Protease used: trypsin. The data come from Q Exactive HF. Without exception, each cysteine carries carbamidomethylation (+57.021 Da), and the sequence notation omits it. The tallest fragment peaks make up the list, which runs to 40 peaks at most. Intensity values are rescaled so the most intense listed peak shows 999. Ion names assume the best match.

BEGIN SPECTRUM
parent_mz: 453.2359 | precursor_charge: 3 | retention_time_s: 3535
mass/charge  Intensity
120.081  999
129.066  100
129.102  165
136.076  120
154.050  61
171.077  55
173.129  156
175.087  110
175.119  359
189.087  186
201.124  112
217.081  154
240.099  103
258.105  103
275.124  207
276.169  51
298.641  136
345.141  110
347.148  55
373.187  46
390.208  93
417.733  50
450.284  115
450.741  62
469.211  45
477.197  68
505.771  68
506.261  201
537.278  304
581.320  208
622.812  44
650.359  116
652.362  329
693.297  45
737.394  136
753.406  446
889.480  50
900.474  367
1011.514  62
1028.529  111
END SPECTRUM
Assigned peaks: y1 175.119, y3 450.284, y4 581.320, y5 652.362, y6 753.406, y7 900.474, y7++ 450.741, y8 1028.529, y10++ 622.812, b2 201.124, y8-NH3 1011.514, y8-H2O++ 505.771, y8-NH3++ 506.261, a2 173.129, int. SE-CO 189.087, int. SE 217.081, int. FK 276.169, int. SEQ 345.141, immonium F 120.081
What it could be:
#1 ISEQFTAMFKR	99%
Modified residues: none | Chemical formula: C61H96N16O17S | Calculated monoisotopic mass: 1356.6860 Da | Bond coverage: 9 of 10 | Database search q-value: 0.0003 | Residues the ladder does not order: F9-K10